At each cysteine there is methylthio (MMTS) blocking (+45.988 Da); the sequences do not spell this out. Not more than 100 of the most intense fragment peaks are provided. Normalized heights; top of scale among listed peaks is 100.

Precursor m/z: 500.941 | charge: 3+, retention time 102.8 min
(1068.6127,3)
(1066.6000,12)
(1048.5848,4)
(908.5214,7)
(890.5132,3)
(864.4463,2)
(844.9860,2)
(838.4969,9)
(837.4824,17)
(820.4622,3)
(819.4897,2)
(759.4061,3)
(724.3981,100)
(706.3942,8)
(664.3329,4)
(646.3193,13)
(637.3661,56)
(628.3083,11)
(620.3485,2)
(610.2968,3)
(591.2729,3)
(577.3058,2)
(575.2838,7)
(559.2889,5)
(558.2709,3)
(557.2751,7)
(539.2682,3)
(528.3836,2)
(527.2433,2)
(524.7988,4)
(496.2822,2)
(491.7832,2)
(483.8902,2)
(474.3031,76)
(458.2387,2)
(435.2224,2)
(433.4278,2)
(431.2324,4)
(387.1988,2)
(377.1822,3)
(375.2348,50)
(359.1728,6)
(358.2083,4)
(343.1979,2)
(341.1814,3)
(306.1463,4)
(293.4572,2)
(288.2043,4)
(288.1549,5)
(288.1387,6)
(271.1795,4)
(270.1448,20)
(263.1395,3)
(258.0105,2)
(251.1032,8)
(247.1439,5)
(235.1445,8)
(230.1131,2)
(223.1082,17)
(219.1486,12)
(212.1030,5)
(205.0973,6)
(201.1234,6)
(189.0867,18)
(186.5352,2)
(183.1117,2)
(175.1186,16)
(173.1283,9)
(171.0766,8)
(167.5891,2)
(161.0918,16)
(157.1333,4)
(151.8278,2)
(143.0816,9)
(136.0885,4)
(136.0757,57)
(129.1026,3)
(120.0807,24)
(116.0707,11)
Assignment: STVFGTALSYVSLR
How sure: 99%
Calculated monoisotopic mass: 1499.7984 Da; Intensity explained: 81%; Bonds covered: 11 of 13; Protein match: Lanosterol synthase (Lss, P48450); Residues: 150-163; Protein's organism: Rattus norvegicus; Order taken from the database: S1-T2, G5-T6
Labelled peaks:
* 175.1186 = y(1) +R
* 288.2043 = y(2) +L
* 375.2348 = y(3) +S
* 474.3031 = y(4) +V
* 637.3661 = y(5) +Y
* 724.3981 = y(6) +S
* 837.4824 = y(7) +L
* 908.5214 = y(8) +A
* 189.0867 = b(2) +ST
* 288.1549 = b(3) +V
* 435.2224 = b(4) +F
* 664.3329 = b(7) +GTA
* 864.4463 = b(9) +LS
* 271.1795 = y(2)-NH3
* 358.2083 = y(3)-NH3
* 706.3942 = y(6)-H2O
* 820.4622 = y(7)-NH3
* 890.5132 = y(8)-H2O
* 496.2822 = y(9)-H2O++
* 1048.5848 = y(10)-H2O
* 171.0766 = b(2)-H2O
* 270.1448 = b(3)-H2O
* 575.2838 = b(6)-H2O
* 646.3193 = b(7)-H2O
* 759.4061 = b(8)-H2O
* 161.0918 = a(2)
* 173.1283 = internal TV-CO
* 183.1117 = internal TV-H2O
* 201.1234 = internal TV
* 205.0973 = internal FG
* 212.1030 = internal GTA-H2O
* 219.1486 = internal VF-CO
* 223.1082 = internal SY-CO
* 230.1131 = internal GTA
* 235.1445 = internal YV-CO
* 247.1439 = internal VF
* 251.1032 = internal SY
* 263.1395 = internal YV
* 306.1463 = internal FGT
* 343.1979 = internal GTAL
* 377.1822 = internal FGTA
* 120.0807 = imm. F
* 136.0757 = imm. Y

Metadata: Source organism: Rattus norvegicus. Recorded for this sample: strain: BXH6 recombinant inbred; material: liver; genotype: wild type. The digest was prepared with trypsin. MS2 spectra: HCD, acquired on Orbitrap Exploris 480.